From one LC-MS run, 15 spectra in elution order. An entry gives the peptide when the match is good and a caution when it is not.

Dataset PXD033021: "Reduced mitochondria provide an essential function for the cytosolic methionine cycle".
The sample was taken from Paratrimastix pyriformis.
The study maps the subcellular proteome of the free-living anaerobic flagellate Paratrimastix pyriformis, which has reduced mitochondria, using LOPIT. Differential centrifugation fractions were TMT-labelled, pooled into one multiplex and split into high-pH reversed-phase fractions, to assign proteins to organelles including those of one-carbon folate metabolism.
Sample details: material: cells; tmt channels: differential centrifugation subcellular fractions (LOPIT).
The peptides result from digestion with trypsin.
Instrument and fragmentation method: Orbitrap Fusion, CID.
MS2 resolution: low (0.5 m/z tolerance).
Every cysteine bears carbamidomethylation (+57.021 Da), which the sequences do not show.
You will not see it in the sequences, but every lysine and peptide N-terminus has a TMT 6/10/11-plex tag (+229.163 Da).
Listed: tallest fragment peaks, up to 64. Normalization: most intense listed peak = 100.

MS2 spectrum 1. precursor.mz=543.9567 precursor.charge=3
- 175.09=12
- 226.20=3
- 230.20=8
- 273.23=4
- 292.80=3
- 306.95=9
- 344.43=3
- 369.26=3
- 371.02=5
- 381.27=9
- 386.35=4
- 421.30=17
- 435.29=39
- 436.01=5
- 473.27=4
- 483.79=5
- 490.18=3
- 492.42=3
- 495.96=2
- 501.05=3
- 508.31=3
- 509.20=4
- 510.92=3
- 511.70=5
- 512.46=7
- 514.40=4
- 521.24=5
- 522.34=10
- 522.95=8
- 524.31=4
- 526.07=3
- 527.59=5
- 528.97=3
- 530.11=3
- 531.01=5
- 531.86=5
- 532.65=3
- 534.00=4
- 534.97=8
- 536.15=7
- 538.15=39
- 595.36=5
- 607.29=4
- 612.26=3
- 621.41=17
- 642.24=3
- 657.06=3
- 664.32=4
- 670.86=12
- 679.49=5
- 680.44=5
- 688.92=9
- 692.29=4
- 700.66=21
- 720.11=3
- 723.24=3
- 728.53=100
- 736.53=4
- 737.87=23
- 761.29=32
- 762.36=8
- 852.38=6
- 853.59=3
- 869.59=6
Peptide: RPEQQ[Deamidated]PQFVDR, fair; alternatively RPEQ[Deamidated]QPQFVDR, speculative
Protein: E3 ubiquitin-protein ligase HERC2 (PAPYR_6903, A0ABQ8UH86)
Fragment annotation for the leading candidate:
175.09: y1
664.32: y5
761.29: y6
381.27: y6(2+)
386.35: b1
306.95: b3(2+)
435.29: b5(2+)
621.41: b8(2+)
670.86: b9(2+)
728.53: b10(2+)
538.15: parent-H2O(3+)
762.36: y6+i

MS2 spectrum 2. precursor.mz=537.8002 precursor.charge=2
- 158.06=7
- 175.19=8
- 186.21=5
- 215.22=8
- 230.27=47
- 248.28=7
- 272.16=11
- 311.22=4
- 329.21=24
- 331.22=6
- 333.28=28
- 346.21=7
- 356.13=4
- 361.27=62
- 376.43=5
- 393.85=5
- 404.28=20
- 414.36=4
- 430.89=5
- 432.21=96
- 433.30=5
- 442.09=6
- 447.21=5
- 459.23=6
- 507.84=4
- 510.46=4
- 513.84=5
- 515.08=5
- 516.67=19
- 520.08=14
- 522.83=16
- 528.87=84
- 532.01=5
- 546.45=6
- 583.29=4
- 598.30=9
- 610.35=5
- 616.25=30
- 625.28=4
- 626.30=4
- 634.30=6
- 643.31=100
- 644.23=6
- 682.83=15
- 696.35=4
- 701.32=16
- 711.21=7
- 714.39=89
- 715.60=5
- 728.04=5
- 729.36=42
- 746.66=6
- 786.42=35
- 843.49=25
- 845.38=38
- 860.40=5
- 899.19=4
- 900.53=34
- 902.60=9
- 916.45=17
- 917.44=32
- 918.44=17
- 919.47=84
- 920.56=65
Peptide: MAPSLGGGR, firm
Mods: only the fixed ones
Bond coverage: 7 of 8
Protein: protein-tyrosine-phosphatase (PAPYR_3246, A0ABQ8UN49)
Order taken from the database: P3-S4
Fragment annotation:
175.19: y1
346.21: y4
459.23: y5
230.27: y5(2+)
643.31: y7
714.39: y8
361.27: b1
432.21: b2
616.25: b4
729.36: b5
786.42: b6
843.49: b7
900.53: b8
158.06: y1-NH3
272.16: y3-NH3
329.21: y4-NH3
625.28: y7-H2O
626.30: y7-NH3
696.35: y8-H2O
414.36: b2-H2O
598.30: b4-H2O
333.28: a1
404.28: a2
528.87: parent-H2O(2+)
433.30: b2+i
644.23: y7+i

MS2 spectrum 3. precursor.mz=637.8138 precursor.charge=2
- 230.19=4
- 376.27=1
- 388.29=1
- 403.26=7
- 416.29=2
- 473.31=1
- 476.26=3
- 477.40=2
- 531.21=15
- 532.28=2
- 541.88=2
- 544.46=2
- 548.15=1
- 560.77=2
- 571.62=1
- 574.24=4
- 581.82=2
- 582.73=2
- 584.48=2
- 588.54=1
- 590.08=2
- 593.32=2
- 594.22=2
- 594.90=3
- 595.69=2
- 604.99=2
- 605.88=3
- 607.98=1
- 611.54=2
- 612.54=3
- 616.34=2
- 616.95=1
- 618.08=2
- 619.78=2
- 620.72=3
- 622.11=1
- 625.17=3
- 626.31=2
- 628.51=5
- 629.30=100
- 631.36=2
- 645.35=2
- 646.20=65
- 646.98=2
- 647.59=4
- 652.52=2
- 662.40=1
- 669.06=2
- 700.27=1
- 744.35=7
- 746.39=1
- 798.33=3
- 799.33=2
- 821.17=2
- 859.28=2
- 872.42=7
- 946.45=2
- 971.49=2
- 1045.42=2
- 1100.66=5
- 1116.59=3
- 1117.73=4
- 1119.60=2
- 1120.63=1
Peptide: WDDPEVQ[Deamidated]R, firm
Mods: deamidation on Q7
Bond coverage: 6 of 7
Protein: Luminal-binding protein 4 (PAPYR_3039, A0ABQ8UTB7)
Order taken from the database: P4-E5
Fragment annotation:
403.26: y3
629.30: y5
744.35: y6
416.29: b1
531.21: b2
646.20: b3
872.42: b5
971.49: b6
1100.66: b7

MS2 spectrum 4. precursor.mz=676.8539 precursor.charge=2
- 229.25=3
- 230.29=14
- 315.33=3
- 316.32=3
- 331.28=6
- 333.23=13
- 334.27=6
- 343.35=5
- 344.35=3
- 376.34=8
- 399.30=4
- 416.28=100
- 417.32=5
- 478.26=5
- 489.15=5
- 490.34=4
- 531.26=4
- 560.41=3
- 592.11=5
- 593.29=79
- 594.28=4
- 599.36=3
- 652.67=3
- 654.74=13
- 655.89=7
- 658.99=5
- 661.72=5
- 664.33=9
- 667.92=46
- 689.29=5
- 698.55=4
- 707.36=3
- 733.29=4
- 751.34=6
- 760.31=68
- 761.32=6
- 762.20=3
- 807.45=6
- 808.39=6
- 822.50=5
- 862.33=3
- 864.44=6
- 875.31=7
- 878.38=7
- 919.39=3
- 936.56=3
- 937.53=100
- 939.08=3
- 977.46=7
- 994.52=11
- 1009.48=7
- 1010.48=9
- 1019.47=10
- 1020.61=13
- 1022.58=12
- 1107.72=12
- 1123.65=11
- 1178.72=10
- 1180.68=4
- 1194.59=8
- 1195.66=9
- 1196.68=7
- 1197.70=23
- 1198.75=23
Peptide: TFDASAN[Deamidated]GIAR, firm
Mods: deamidation on N7
Bond coverage: 10 of 10
Protein: Narbonolide/10-deoxymethynolide synthase PikA1 (PAPYR_8948, A0ABQ8U9J5)
Order taken from the database: none
Fragment annotation:
416.28: y4
531.26: y5
689.29: y7
760.31: y8
1022.58: y10
331.28: b1
478.26: b2
593.29: b3
664.33: b4
751.34: b5
822.50: b6
937.53: b7
994.52: b8
1107.72: b9
1178.72: b10
229.25: y2-NH3
399.30: y4-NH3
733.29: b5-H2O
919.39: b7-H2O
977.46: b8-NH3
667.92: parent-H2O(2+)
417.32: y4+i
594.28: b3+i
761.32: y8+i

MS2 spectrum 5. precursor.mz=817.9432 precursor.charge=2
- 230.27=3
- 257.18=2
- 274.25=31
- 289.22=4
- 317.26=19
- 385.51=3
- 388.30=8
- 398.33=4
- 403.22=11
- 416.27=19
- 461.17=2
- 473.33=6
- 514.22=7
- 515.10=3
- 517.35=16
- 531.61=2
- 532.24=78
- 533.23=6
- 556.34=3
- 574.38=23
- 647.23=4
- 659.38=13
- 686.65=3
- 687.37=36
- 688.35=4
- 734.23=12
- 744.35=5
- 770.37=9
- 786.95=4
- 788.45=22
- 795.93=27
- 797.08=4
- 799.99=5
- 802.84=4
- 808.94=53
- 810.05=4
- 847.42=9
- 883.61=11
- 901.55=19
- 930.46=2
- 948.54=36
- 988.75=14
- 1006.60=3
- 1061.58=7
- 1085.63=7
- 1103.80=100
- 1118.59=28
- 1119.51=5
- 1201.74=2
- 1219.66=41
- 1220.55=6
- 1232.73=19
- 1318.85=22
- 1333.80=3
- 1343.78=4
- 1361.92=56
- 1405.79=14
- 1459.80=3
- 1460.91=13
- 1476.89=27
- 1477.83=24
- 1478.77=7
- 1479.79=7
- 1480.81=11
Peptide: SVTGITLSDEEVR, firm
Mods: only the fixed ones
Bond coverage: 12 of 12
Protein: Sterol 4-C-methyltransferase strm-1 (PAPYR_9081, A0ABQ8UBX8)
Order taken from the database: none
Fragment annotation:
274.25: y2
403.22: y3
532.24: y4
647.23: y5
734.23: y6
847.42: y7
948.54: y8
1061.58: y9
1118.59: y10
1219.66: y11
1318.85: y12
317.26: b1
416.27: b2
517.35: b3
574.38: b4
687.37: b5
788.45: b6
901.55: b7
988.75: b8
1103.80: b9
1232.73: b10
1361.92: b11
1460.91: b12
257.18: y2-NH3
514.22: y4-H2O
930.46: y8-H2O
1201.74: y11-H2O
398.33: b2-H2O
556.34: b4-H2O
883.61: b7-H2O
1085.63: b9-H2O
1343.78: b11-H2O
289.22: a1
388.30: a2
659.38: a5
1333.80: a11
808.94: parent-H2O(2+)
515.10: y4-H2O+i
533.23: y4+i
688.35: b5+i
1119.51: y10+i
1220.55: y11+i

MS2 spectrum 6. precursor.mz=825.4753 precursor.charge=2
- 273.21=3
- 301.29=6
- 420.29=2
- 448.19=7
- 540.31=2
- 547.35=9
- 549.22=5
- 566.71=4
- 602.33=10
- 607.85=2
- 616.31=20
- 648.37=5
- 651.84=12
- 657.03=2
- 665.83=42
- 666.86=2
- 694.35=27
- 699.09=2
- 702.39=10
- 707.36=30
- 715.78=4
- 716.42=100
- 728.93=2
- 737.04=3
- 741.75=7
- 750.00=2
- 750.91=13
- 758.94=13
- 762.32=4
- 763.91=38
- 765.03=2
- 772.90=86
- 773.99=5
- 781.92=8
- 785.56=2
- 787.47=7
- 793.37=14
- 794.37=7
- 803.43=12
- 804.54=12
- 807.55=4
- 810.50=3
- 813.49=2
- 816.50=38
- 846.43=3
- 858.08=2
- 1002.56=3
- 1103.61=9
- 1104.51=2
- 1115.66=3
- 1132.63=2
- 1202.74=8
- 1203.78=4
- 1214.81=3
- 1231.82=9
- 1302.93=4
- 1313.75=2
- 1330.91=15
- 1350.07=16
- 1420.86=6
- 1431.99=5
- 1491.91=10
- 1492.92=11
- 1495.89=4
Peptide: AFVTRPSSGVVTLS, firm
Mods: only the fixed ones
Bond coverage: 10 of 13
Protein: Tenascin (PAPYR_951, A0ABQ8UT77)
Order taken from the database: P6-G9
Fragment annotation:
846.43: y9
1002.56: y10
1103.61: y11
1202.74: y12
602.33: y12(2+)
1350.07: y13
301.29: b1
448.19: b2
547.35: b3
648.37: b4
804.54: b5
1132.63: b9
1231.82: b10
616.31: b10(2+)
1330.91: b11
665.83: b11(2+)
1431.99: b12
716.42: b12(2+)
772.90: b13(2+)
787.47: b5-NH3
1115.66: b9-NH3
1214.81: b10-NH3
1313.75: b11-NH3
273.21: a1
420.29: a2
816.50: parent-H2O(2+)
1104.51: y11+i

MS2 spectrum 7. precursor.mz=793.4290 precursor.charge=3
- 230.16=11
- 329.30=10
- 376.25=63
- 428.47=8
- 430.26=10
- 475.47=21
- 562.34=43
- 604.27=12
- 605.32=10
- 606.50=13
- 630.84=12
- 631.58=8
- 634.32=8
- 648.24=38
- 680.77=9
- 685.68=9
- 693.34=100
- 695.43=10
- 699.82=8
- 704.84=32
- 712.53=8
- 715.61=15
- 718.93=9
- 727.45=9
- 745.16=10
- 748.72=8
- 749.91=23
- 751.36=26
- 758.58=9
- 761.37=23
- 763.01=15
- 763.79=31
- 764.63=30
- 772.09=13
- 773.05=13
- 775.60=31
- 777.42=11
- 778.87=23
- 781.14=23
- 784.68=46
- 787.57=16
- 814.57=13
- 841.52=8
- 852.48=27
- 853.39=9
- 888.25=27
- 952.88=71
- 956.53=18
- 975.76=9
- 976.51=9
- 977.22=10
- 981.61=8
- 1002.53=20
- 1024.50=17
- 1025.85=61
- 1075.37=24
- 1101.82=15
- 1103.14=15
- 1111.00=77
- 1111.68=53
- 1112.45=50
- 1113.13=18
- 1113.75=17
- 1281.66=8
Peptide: VVCNRPAAGGWETFEVK, firm
Mods: only the fixed ones
Bond coverage: 12 of 16
Protein: Fascin-like domain-containing protein (PAPYR_8497, A0ABQ8UF56)
Order taken from the database: C3-R5
Fragment annotation:
376.25: y1
475.47: y2
604.27: y3
751.36: y4
852.48: y5
981.61: y6
1281.66: y9
712.53: y11(2+)
761.37: y12(2+)
1025.85: y16(2+)
329.30: b1
428.47: b2
606.50: b10(2+)
699.82: b11(2+)
763.79: b12(2+)
814.57: b13(2+)
888.25: b14(2+)
952.88: b15(2+)
841.52: b5-NH3
787.57: parent-H2O(3+)
853.39: y5+i

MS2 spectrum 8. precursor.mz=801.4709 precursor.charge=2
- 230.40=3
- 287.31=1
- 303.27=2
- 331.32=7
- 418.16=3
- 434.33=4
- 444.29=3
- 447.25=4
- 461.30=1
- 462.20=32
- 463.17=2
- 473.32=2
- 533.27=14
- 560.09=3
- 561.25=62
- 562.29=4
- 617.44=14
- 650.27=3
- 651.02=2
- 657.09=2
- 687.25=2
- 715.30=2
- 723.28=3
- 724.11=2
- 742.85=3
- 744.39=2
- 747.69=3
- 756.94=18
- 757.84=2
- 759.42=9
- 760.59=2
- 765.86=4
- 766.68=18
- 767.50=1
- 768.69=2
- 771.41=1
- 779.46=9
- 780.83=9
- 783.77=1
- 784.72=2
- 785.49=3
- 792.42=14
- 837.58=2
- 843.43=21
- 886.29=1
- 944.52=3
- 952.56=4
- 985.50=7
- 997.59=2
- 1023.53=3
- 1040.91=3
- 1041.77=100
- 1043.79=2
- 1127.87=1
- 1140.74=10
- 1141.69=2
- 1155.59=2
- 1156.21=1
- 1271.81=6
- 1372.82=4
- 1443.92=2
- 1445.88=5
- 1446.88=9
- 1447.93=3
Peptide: TMVPTPEGLKA, firm
Mods: only the fixed ones
Bond coverage: 8 of 10
Protein: Thioredoxin peroxidase (PAPYR_8452, A0ABQ8UD85)
Order taken from the database: P6-E7, G8-L9
Fragment annotation:
447.25: y2
617.44: y4
843.43: y6
944.52: y7
1041.77: y8
1140.74: y9
1271.81: y10
331.32: b1
462.20: b2
561.25: b3
759.42: b5
985.50: b7
1155.59: b9
756.94: b10(2+)
1023.53: y8-H2O
444.29: b2-H2O
303.27: a1
434.33: a2
533.27: a3
792.42: parent-H2O(2+)
463.17: b2+i
562.29: b3+i
760.59: b5+i
1141.69: y9+i

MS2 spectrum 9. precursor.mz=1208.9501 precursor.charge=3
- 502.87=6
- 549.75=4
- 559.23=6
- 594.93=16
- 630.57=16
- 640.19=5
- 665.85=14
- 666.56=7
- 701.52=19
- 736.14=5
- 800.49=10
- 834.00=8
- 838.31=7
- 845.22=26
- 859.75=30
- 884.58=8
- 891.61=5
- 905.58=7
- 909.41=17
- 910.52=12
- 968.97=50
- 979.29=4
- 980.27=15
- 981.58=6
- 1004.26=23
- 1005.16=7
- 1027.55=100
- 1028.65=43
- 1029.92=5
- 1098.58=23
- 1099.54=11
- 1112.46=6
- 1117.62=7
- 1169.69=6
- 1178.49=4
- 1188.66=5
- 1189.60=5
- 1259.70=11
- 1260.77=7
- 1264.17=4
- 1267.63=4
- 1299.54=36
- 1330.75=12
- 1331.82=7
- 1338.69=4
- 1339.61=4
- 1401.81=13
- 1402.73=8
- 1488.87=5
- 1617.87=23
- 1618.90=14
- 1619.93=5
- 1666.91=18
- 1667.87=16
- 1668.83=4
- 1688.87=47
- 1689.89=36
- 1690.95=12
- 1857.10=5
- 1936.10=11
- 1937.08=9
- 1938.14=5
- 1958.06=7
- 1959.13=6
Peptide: ATASTDEVLAAAASEAPATPAAEEAAPAPAEGEK as its M+1 isotope, good
Mods: only the fixed ones
Bond coverage: 14 of 33
Protein: Nucleolar protein 56 (PAPYR_10545, A0ABQ8UBD6)
Order taken from the database: A1-E7, V8-L9, P17-A18, P20-E24, P27-K34
Fragment annotation:
1027.55: y8
1098.58: y9
549.75: y9(2+)
1169.69: y10
1666.91: y15
834.00: y15(2+)
1936.10: y18
968.97: y18(2+)
1004.26: y19(2+)
905.58: b7
1117.62: b9
1188.66: b10
594.93: b10(2+)
1259.70: b11
630.57: b11(2+)
1330.75: b12
665.85: b12(2+)
1401.81: b13
701.52: b13(2+)
1488.87: b14
1617.87: b15
1688.87: b16
845.22: b16(2+)
1857.10: b18
1958.06: b19
1299.54: b26(2+)
1338.69: b27-H2O(2+)
884.58: y16(2+) or b17-H2O(2+)
1028.65: y8+i
1099.54: y9+i
1260.77: b11+i
1331.82: b12+i
1402.73: b13+i
1618.90: b15+i
1667.87: y15+i
1689.89: b16+i
1937.08: y18+i
1959.13: b19+i

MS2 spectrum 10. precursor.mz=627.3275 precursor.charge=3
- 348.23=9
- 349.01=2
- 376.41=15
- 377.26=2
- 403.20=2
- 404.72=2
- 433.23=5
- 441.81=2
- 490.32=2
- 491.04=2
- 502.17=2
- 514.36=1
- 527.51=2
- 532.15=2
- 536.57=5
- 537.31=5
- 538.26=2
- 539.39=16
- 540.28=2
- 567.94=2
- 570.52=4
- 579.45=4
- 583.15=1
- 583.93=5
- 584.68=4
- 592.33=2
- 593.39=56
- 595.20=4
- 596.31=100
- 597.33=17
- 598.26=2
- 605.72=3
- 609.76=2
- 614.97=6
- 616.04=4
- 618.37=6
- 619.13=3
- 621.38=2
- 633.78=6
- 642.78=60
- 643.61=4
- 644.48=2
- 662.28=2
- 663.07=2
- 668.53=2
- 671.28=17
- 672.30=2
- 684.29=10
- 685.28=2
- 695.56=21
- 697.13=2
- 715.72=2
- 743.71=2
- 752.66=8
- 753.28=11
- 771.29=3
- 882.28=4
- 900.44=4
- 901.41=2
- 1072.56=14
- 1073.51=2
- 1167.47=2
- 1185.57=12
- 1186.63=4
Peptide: FCFSEN[Deamidated]GLVGYK, firm
Mods: deamidation on N6
Bond coverage: 10 of 11
Protein: Phosphomannomutase (PAPYR_774, A0ABQ8UYW3)
Order taken from the database: F1-C2
Fragment annotation:
376.41: y1
539.39: y2
596.31: y3
695.56: y4
348.23: y4(2+)
433.23: y6(2+)
491.04: y7(2+)
537.31: b2
684.29: b3
771.29: b4
900.44: b5
1072.56: b7
1185.57: b8
593.39: b8(2+)
642.78: b9(2+)
671.28: b10(2+)
579.45: y3-NH3
753.28: b11(2+) or b4-H2O
538.26: b2+i
540.28: y2+i
597.33: y3+i
685.28: b3+i
901.41: b5+i
1073.51: b7+i
1186.63: b8+i

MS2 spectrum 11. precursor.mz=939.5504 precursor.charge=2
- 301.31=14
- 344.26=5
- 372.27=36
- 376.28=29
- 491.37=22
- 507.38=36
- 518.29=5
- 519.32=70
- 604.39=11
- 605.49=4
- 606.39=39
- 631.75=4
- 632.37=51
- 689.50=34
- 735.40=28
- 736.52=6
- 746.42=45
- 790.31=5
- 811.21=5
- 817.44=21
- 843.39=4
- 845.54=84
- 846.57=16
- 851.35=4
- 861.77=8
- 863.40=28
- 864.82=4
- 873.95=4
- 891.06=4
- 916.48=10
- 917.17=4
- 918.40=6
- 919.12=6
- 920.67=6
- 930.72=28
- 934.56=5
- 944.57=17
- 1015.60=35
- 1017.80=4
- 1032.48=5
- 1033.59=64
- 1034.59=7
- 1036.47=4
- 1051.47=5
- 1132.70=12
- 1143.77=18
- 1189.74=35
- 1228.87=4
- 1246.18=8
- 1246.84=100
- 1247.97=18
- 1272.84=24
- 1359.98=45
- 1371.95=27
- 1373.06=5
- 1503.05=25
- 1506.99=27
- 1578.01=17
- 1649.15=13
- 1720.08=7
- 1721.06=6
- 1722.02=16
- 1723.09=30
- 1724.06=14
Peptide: AAFLGGVVAQEVMK, firm
Mods: only the fixed ones
Bond coverage: 13 of 13
Protein: Ubiquitin-activating enzyme E1 1 (PAPYR_214, A0ABQ8UWM5)
Order taken from the database: none
Fragment annotation:
376.28: y1
507.38: y2
606.39: y3
735.40: y4
863.40: y5
934.56: y6
1033.59: y7
1132.70: y8
1189.74: y9
1246.84: y10
1359.98: y11
1506.99: y12
1578.01: y13
301.31: b1
372.27: b2
519.32: b3
632.37: b4
689.50: b5
746.42: b6
845.54: b7
944.57: b8
1015.60: b9
1143.77: b10
1272.84: b11
1371.95: b12
1503.05: b13
1228.87: y10-H2O
344.26: a2
491.37: a3
604.39: a4
916.48: y6-H2O or a8
930.72: parent-H2O(2+)
736.52: y4+i
846.57: b7+i
1034.59: y7+i
1247.97: y10+i
1373.06: b12+i

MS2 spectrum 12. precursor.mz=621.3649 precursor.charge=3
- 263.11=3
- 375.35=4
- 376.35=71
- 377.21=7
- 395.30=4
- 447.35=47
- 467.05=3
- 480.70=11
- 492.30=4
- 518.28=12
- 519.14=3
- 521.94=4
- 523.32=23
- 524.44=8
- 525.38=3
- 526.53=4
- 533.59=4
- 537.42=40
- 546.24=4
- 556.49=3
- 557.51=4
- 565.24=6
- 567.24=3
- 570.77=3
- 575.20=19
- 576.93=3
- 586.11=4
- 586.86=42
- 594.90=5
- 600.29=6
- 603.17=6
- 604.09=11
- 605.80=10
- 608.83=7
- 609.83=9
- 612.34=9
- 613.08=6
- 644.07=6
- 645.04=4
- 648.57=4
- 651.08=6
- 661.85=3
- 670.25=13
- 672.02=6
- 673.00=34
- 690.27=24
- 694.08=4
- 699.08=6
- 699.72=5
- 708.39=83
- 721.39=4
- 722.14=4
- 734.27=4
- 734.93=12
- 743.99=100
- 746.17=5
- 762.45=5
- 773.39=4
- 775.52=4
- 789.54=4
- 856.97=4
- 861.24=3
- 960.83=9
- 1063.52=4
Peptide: unassigned

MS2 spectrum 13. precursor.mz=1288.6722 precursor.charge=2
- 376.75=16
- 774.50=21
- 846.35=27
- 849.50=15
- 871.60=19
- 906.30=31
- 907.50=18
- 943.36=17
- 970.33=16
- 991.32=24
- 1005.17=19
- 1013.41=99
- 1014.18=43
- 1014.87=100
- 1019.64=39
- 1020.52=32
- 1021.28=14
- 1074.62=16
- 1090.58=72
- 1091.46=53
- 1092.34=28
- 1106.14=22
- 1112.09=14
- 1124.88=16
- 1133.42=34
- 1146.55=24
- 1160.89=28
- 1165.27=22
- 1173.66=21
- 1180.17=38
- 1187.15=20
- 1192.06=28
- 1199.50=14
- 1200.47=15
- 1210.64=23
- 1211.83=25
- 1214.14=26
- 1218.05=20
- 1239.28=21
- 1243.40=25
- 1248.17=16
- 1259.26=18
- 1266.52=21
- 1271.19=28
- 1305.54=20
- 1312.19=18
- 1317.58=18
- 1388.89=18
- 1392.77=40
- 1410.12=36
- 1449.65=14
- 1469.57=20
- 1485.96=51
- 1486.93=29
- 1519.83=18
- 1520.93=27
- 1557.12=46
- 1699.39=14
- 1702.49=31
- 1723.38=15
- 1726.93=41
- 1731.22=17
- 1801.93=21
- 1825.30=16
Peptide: MACQEGLAPELAWDVLADK as its M+1 isotope, firm
Mods: only the fixed ones
Bond coverage: 7 of 18
Protein: Uncharacterized protein (PAPYR_8357, A0ABQ8UE69)
Order taken from the database: M1-E5, E10-L11, A12-D14, V15-K19
Fragment annotation:
774.50: y5
1146.55: y8
1388.89: y10
1485.96: y11
1557.12: y12
1726.93: y14
849.50: b5
906.30: b6
1019.64: b7
1090.58: b8
1801.93: b14
871.60: y6-H2O
907.50: b6+i
1020.52: b7+i
1091.46: b8+i
1486.93: y11+i

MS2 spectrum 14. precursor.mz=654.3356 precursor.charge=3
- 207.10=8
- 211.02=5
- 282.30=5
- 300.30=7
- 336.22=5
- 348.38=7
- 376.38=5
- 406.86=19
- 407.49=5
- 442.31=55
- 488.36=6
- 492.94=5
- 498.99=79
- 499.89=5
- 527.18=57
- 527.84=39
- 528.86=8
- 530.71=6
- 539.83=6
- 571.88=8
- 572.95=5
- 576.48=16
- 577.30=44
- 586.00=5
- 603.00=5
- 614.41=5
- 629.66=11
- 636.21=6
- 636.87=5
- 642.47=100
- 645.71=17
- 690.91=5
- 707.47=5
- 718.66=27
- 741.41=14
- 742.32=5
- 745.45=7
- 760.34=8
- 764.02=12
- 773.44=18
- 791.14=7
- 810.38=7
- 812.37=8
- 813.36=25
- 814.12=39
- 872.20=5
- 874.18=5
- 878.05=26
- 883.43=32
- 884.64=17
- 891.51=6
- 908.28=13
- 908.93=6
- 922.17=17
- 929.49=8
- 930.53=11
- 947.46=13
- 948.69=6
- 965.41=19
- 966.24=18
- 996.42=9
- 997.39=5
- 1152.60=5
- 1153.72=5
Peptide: DLPWAALGVDCVVEST, good
Mods: only the fixed ones
Bond coverage: 9 of 15
Protein: Glyceraldehyde-3-phosphate dehydrogenase (GAPDH3, A0SNX1)
Order taken from the database: D1-W4, D10-V12, S15-T16
Fragment annotation:
207.10: y2
336.22: y3
908.28: y8
965.41: y9
741.41: b4
812.37: b5
406.86: b5(2+)
883.43: b6
442.31: b6(2+)
996.42: b7
498.99: b7(2+)
1152.60: b9
577.30: b9(2+)
764.02: b12(2+)
813.36: b13(2+)
878.05: b14(2+)
947.46: y9-H2O
527.18: b8(2+) or a3
742.32: b4+i
997.39: b7+i

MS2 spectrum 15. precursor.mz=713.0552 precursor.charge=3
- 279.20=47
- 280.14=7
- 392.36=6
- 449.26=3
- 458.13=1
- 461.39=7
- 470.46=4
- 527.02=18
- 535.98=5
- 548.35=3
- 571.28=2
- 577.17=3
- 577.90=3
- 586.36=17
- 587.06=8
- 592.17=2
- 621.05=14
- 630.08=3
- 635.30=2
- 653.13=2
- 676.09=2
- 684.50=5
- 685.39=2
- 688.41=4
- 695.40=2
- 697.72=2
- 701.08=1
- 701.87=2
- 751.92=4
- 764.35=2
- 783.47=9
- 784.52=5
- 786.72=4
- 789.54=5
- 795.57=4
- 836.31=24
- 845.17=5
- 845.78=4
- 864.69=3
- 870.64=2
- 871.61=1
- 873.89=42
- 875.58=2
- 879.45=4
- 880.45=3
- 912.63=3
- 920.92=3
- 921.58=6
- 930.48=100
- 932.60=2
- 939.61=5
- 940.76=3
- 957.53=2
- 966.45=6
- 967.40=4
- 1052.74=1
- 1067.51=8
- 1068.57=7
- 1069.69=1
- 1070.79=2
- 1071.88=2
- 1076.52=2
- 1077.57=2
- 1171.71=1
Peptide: VELLVSSITSDESVGLPY, firm
Mods: only the fixed ones
Bond coverage: 10 of 17
Protein: Transmembrane 9 superfamily member (PAPYR_7008, A0ABQ8UI02)
Order taken from the database: V1-L4, S6-I8, D11-E12, P17-Y18
Fragment annotation:
279.20: y2
449.26: y4
548.35: y5
879.45: y8
966.45: y9
1067.51: y10
684.50: b4
783.47: b5
1070.79: b8
1171.71: b9
586.36: b9(2+)
630.08: b10(2+)
751.92: b12(2+)
795.57: b13(2+)
845.17: b14(2+)
873.89: b15(2+)
930.48: b16(2+)
939.61: b7-H2O
527.02: b8-H2O(2+)
621.05: b10-H2O(2+)
836.31: b14-H2O(2+)
685.39: b4+i
784.52: b5+i
880.45: y8+i
940.76: b7-H2O+i
1071.88: b8+i